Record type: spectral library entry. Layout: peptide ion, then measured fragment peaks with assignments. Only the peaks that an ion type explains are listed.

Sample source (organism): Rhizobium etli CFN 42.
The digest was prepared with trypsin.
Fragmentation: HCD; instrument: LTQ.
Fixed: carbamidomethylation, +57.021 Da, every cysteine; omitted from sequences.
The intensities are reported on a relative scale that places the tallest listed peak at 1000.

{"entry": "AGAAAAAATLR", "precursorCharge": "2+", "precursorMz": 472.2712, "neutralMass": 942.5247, "mz_values": [129.067, 143.082, 175.120, 187.145, 200.104, 214.120, 215.140, 243.147, 271.142, 314.184, 342.179, 413.217, 460.290, 531.328, 602.365, 673.403, 744.440], "intensity_values": [158, 102, 379, 959, 504, 87, 205, 197, 297, 129, 181, 84, 257, 608, 1000, 961, 435], "label": ["b2", "int. AA", "y1", "int. TL-CO", "b3", "int. AAA", "int. TL", "a4", "b4", "a5", "b5", "b6", "y4", "y5", "y6", "y7", "y8"]}
Confidence: 0.99

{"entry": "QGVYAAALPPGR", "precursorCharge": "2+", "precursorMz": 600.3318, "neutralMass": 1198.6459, "mz_values": [136.077, 175.120, 186.088, 285.157, 426.248, 502.231, 539.333, 610.370, 681.407, 752.445, 915.509], "intensity_values": [403, 567, 208, 414, 1000, 190, 291, 462, 590, 507, 781], "label": ["imm. Y", "y1", "b2", "b3", "y4", "b5-NH3", "y5", "y6", "y7", "y8", "y9"]}
Confidence: 0.99